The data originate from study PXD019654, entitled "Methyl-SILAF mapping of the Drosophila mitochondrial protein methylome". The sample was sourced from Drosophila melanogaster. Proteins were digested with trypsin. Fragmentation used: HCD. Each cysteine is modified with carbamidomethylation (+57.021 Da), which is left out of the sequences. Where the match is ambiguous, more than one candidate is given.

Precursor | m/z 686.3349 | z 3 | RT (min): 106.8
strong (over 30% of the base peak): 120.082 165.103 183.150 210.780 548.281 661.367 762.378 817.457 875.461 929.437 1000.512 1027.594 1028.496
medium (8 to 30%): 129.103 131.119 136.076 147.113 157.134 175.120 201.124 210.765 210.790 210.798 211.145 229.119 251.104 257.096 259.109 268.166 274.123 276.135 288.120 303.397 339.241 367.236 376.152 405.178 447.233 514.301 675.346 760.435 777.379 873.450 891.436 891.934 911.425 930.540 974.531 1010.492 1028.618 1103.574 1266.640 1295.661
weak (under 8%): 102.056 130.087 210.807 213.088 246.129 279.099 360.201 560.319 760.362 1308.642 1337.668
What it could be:
1. FQEVSEAYEVLSDEQKR	secure, 99%
Elemental formula: C89H137N23O33 | Monoisotopic mass: 2055.9749 Da | Precursor neutral mass: 2055.983 Da | Residues whose order the peaks leave open: F1-Q2, S5-E6, E14-K16
Ion assignments:
- y1, 175.120
- y4, 560.319
- y5, 675.346
- y6, 762.378
- y7, 875.461
- y8, 974.531
- y9, 1103.574
- y10, 1266.640
- y11, 1337.668
- y13^2, 777.379
- y15^2, 891.436
- b2, 276.135
- b3, 405.178
- b2-NH3, 259.109
- int(SEA), 288.120
- immonium E, 102.056
- immonium F, 120.082
- immonium Y, 136.076
- y15^2 13C, 891.934